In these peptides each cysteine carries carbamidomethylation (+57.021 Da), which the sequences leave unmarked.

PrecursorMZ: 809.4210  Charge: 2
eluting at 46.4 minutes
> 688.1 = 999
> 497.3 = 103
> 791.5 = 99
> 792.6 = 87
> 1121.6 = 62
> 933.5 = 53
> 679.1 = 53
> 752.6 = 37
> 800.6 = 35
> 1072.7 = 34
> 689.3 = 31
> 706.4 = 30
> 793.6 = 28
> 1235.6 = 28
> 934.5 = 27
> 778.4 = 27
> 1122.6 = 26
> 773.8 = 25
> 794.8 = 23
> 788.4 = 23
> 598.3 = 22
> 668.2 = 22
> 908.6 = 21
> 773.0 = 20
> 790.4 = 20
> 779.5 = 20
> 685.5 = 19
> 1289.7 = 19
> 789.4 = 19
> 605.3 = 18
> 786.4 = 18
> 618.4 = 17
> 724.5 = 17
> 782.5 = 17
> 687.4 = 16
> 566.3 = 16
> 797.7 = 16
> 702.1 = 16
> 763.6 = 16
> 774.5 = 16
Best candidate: unknown

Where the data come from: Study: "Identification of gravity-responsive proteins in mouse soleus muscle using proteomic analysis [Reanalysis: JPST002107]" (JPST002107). This sample is of Mus musculus origin. Sample details: strain: C57BL/6J; material: soleus muscle; treatment: hypergravity. Peptides were generated by digestion with trypsin. These spectra were measured on LTQ Orbitrap Elite. MS2 resolution: low (0.5 m/z tolerance).